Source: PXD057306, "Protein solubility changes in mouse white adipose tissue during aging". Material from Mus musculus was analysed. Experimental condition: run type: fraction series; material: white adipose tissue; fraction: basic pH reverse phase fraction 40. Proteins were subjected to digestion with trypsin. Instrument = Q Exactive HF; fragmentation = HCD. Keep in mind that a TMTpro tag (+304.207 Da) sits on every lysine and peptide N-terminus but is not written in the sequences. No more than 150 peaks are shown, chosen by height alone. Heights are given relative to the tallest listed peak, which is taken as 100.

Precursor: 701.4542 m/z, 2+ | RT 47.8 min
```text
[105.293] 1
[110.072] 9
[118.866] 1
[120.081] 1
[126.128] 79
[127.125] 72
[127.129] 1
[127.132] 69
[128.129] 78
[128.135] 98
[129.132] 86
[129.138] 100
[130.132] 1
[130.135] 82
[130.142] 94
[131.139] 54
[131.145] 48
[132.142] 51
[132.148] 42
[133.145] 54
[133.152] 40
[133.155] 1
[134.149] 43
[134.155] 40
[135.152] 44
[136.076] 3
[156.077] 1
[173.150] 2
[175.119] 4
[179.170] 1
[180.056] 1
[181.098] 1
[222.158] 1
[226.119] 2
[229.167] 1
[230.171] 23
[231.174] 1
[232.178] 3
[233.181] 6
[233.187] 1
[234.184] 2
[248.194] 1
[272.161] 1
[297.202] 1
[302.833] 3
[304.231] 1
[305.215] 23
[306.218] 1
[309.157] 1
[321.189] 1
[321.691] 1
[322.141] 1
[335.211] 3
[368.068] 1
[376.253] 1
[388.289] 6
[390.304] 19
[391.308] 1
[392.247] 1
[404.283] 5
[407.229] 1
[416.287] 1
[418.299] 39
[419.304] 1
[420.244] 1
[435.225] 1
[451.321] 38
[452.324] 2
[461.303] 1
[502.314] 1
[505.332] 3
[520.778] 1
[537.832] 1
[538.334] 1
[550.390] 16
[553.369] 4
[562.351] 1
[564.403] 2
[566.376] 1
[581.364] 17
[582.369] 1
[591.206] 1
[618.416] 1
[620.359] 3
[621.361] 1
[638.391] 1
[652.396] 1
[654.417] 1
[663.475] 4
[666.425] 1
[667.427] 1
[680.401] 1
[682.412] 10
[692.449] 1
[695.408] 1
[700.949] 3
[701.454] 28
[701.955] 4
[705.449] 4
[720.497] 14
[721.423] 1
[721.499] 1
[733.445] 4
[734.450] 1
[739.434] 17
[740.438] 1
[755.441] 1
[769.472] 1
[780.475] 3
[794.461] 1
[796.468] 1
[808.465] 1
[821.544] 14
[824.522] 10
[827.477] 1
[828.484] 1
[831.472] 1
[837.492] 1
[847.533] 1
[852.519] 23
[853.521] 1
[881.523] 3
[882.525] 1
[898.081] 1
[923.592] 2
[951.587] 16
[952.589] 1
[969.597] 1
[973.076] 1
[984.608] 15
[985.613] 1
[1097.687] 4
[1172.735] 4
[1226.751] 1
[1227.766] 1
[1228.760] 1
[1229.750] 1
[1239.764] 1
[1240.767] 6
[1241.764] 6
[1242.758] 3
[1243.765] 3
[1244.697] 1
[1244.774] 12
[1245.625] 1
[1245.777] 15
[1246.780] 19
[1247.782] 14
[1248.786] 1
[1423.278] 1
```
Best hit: LYTGLVK (0.99)
Bonds covered: 6 of 6; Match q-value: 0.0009; Source protein: Methylmalonic aciduria type A homolog, mitochondrial (Mmaa, Q8C7H1); Protein positions: 86-92
Fragment matches:
* 126.128 = tag reporter
* 127.125 = tag reporter
* 127.129 = tag reporter
* 127.132 = tag reporter
* 128.129 = tag reporter
* 128.135 = tag reporter
* 129.132 = tag reporter
* 129.138 = tag reporter
* 130.132 = tag reporter
* 130.135 = tag reporter
* 130.142 = tag reporter
* 131.139 = tag reporter
* 131.145 = tag reporter
* 132.142 = tag reporter
* 132.148 = tag reporter
* 133.145 = tag reporter
* 133.152 = tag reporter
* 133.155 = tag reporter
* 134.149 = tag reporter
* 134.155 = tag reporter
* 135.152 = tag reporter
* 136.076 = imm Y
* 272.161 = int(TGL)
* 305.215 = tag ion
* 306.218 = tag ion M+1
* 322.141 = int(YTG)
* 390.304 = a1
* 391.308 = a1 M+1
* 418.299 = b1
* 419.304 = b1 M+1
* 435.225 = int(YTGL)
* 451.321 = y1
* 452.324 = y1 M+1
* 550.390 = y2
* 553.369 = a2
* 581.364 = b2
* 582.369 = b2 M+1
* 654.417 = a3
* 663.475 = y3
* 682.412 = b3
* 692.449 = p-18^2
* 701.454 = p^2
* 701.955 = p^2 M+1
* 720.497 = y4
* 721.423 = b4-18
* 721.499 = y4 M+1
* 739.434 = b4
* 740.438 = b4 M+1
* 821.544 = y5
* 824.522 = a5
* 852.519 = b5
* 853.521 = b5 M+1
* 923.592 = a6
* 951.587 = b6
* 952.589 = b6 M+1
* 984.608 = y6
* 985.613 = y6 M+1